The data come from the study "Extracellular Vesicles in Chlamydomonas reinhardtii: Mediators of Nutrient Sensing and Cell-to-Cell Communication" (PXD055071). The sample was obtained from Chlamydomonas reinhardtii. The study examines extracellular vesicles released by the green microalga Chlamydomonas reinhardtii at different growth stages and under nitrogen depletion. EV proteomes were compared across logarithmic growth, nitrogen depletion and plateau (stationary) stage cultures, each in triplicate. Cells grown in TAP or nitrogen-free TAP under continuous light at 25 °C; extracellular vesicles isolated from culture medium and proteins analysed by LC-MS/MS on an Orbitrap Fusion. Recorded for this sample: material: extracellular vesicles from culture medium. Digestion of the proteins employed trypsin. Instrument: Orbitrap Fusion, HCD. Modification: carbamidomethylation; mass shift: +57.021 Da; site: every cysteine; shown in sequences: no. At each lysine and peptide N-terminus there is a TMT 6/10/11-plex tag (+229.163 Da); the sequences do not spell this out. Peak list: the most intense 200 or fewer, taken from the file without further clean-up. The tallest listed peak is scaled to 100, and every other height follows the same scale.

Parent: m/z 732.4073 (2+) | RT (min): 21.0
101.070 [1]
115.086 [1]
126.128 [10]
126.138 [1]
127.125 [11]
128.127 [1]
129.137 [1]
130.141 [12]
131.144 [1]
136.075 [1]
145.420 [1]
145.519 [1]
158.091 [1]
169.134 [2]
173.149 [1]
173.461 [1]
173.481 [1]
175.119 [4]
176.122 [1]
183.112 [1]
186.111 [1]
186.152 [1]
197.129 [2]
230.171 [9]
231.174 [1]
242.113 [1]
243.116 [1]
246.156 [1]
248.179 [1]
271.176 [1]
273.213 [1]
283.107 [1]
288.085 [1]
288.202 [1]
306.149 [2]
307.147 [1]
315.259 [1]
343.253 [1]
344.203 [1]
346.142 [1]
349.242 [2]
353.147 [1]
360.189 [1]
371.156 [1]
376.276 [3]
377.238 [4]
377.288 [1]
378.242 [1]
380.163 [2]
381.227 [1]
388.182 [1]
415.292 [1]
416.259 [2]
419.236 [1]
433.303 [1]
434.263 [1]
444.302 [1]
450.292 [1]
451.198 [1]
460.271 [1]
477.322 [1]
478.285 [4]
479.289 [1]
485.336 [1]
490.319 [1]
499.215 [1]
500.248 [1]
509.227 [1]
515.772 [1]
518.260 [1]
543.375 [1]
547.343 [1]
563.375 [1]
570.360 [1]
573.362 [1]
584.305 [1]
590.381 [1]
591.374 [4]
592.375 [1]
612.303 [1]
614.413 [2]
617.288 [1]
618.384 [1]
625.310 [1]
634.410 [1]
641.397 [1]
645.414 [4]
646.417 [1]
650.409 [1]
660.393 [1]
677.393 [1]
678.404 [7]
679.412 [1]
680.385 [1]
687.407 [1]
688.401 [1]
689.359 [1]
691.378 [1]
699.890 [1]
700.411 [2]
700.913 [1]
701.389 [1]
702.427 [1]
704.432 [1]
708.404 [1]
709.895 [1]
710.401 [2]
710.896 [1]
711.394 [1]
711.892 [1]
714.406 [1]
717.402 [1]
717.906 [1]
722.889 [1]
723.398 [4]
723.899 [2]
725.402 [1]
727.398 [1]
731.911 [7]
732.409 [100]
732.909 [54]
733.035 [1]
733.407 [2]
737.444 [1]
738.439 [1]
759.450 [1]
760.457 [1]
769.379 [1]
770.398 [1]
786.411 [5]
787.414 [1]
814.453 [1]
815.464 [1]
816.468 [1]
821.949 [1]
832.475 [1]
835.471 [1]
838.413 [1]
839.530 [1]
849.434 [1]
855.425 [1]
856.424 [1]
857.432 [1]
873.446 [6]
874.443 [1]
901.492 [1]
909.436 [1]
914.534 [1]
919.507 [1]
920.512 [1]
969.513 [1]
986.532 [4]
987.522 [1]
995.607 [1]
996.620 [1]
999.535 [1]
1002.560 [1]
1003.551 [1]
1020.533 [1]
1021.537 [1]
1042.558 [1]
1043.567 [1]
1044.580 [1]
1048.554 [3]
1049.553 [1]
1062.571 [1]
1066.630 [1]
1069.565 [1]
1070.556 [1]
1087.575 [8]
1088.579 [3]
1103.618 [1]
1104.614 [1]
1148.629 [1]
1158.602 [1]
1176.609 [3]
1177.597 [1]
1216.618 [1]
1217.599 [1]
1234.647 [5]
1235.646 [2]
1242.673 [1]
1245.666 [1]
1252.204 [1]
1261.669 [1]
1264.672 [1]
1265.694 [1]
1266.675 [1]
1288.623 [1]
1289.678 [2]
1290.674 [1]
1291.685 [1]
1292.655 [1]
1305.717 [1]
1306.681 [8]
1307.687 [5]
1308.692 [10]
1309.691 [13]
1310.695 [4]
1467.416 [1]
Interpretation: FTISPGSEQIR
Posterior probability: 99%
Mods: only the fixed ones | Formula: C62[13C]4H107N16[15N]O20 | Theoretical neutral mass: 1462.7983 Da | Bonds covered: 10 of 10 | Measured neutral mass: 1462.800 Da | Cleavage: one end was not made by the enzyme | Residues the ladder does not order: none
Fragment matches:
y1: 175.119
y2: 288.202
y3: 416.259
y6: 689.359
y7: 786.411
y8: 873.446
y9: 986.532
y10: 1087.575
b1: 377.238
b2: 478.285
b3: 591.374
b4: 678.404
b6: 832.475
b7: 919.507
b8: 1048.554
b9: 1176.609
b10: 1289.678
y1-NH3: 158.091
y2-NH3: 271.176
y7-NH3: 769.379
y8-H2O: 855.425
y8-NH3: 856.424
y9-NH3: 969.513
y10-H2O: 1069.565
y10-NH3: 1070.556
b2-H2O: 460.271
b3-H2O: 573.362
b4-H2O: 660.393
b6-H2O: 814.453
b7-H2O: 901.492
b9-H2O: 1158.602
a1: 349.242
a2: 450.292
a3: 563.375
a4: 650.409
prec-H2O++: 723.398
prec++: 732.409
SPG internal: 242.113
PGSE internal: 371.156
PGSEQ internal: 499.215
PGSEQI internal: 612.303
immonium Q: 101.070
tag ion: 230.171
reporter ion: 126.128
reporter ion: 127.125
reporter ion: 128.127
reporter ion: 129.137
reporter ion: 130.141
reporter ion: 131.144
y1 isotope: 176.122
tag ion isotope: 231.174
b1 isotope: 378.242
b2 isotope: 479.289
b3 isotope: 592.375
b4 isotope: 679.412
prec-H2O++ isotope: 723.899
prec++ isotope: 732.909
prec++ 2nd isotope: 733.407
y7 isotope: 787.414
y8-NH3 isotope: 857.432
y8 isotope: 874.443
b7 isotope: 920.512
b8 isotope: 1049.553
y10 isotope: 1088.579
b10 isotope: 1290.674
b10 2nd isotope: 1291.685